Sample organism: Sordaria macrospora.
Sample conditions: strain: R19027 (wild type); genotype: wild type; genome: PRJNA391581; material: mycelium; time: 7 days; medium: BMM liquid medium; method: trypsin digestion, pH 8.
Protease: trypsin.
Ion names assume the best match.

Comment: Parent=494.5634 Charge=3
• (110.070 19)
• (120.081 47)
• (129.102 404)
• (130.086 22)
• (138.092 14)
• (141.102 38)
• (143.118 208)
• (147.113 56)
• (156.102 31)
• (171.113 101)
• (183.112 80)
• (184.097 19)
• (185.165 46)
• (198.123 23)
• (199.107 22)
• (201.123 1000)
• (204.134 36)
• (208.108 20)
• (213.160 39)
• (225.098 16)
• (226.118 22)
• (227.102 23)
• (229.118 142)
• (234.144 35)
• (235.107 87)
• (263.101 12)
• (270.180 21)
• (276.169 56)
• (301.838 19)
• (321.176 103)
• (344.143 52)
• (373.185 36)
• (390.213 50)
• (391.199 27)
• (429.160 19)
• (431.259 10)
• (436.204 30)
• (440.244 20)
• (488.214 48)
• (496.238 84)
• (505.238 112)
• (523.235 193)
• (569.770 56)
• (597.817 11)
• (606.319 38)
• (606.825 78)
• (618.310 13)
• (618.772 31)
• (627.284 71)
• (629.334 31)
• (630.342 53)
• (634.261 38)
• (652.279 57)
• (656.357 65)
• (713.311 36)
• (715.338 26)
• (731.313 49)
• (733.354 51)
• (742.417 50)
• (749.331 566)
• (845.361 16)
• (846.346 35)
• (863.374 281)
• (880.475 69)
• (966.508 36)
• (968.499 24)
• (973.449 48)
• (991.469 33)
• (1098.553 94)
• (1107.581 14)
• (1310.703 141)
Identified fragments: 147.113 (y1 +K); 234.144 (y2 +S); 321.176 (y3 +S); 436.204 (y4 +D); 523.235 (y5 +S); 652.279 (y6 +E); 749.331 (y7 +P); 863.374 (y8 +N); 991.469 (y9 +K); 496.238 (y9^2); 569.770 (y10^2 +F); 627.284 (y11^2 +D); 229.118 (b2 +DL); 344.143 (b3 +D); 733.354 (b6 +FKN); 129.102 (y1-H2O); 130.086 (y1-NH3); 845.361 (y8-H2O); 846.346 (y8-NH3); 618.772 (y11-NH3^2); 715.338 (b6-H2O); 201.123 (a2); 199.107 (int. PE-CO); 227.102 (int. PE); 235.107 (int. DF-CO); 263.101 (int. DF); 276.169 (int. FK); 390.213 (int. FKN); 391.199 (int. DFK); 429.160 (int. PESD); 505.238 (int. DFKN); 120.081 (immonium F)
Proposed sequence: DLDFKNPESDSSK
Confidence: firm, 99%
PTMs: none | Chemical formula: C62H96N16O26 | Monoisotopic mass: 1480.6682 Da | Error: +0.1 ppm | Matched intensity: 68% | From protein: Enolase (SMACR_00379, A0A8S8ZQ61) | Protein positions: 261-273 | Organism: Sordaria macrospora | Cleavage: one end was not made by the enzyme